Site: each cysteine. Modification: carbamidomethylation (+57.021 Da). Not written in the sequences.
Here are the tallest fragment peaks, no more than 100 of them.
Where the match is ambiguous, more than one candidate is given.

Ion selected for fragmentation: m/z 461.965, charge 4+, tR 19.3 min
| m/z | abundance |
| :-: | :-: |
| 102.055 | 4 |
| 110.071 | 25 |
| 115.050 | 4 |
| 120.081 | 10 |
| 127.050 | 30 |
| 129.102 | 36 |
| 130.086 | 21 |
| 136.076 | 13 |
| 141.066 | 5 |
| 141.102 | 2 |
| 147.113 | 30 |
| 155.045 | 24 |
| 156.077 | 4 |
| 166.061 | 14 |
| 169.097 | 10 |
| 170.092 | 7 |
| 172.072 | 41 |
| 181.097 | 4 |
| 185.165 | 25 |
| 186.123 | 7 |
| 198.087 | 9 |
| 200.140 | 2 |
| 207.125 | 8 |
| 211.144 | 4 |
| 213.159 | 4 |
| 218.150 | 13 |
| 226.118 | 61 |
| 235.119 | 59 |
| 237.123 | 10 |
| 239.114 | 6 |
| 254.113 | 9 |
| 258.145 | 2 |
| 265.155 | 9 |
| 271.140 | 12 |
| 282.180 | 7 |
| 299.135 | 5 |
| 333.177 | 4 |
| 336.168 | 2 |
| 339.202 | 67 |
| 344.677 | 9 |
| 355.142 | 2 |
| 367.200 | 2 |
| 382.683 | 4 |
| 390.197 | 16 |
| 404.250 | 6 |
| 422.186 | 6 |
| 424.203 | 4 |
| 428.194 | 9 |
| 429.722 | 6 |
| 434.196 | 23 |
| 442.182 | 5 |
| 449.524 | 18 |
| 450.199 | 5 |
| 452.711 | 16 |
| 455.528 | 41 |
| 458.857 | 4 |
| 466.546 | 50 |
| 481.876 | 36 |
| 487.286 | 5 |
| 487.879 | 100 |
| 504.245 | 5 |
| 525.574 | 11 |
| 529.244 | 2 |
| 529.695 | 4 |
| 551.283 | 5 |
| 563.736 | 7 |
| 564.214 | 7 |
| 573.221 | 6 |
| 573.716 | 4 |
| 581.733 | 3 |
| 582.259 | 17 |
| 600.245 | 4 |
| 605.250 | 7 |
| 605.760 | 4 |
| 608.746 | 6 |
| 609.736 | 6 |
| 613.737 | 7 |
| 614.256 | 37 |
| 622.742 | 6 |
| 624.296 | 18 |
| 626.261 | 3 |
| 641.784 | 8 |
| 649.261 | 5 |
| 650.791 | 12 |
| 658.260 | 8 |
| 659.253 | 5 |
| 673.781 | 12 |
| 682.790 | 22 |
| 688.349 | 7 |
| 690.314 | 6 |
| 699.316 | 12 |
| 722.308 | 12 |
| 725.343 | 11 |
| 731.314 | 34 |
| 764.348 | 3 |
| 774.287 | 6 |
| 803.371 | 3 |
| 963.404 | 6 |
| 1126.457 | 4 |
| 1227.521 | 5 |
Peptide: GNVIPHTYCDHM(ox)SVAK - near certain
Modified residues: oxidation on M12 | Formula: C78H121N23O25S2 | Theoretical neutral mass: 1843.8345 Da | Explained intensity: 47% | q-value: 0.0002 | Precursor neutral mass: 1843.831 Da | Residues the ladder does not order: G1-N2, S13-V14
Fragment assignments:
imm. H 110.07
y1-H2O+ 129.10
y1-NH3+ 130.09
imm. Y 136.08
y1+ 147.11
b2-NH3+ 155.05
b2+ 172.07
y2-H2O+ 200.14
y2+ 218.15
b3-NH3+ 254.11
int SVA 258.15
b3+ 271.14
int PHT 336.17
y6++ 344.68
b4-NH3+ 367.20
y4+ 404.25
y11+++ 455.53
y5-CH4SO+ 487.29
y12+++ 487.88
y13+++ 525.57
y5+ 551.28
y9++ 563.74
y10-CH4SO++ 582.26
y10-H2O++ 605.25
y10-H2O++ isotope 605.76
y10++ 614.26
y11-CH4SO++ 650.79
int PHTYC 659.25
y11-H2O++ 673.78
y11++ 682.79
y6+ 688.35
y12-CH4SO++ 699.32
y12-H2O++ 722.31
y12++ 731.31
int PHTYCD 774.29
y7+ 803.37
y8+ 963.40
y9+ 1126.46
y10+ 1227.52

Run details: Sample conditions: run type: standard; material: synthetic tryptic peptide pool. The instrument in this experiment was Orbitrap Fusion ETD; ions were fragmented by HCD. No biological sample was used; the peptides were synthesised.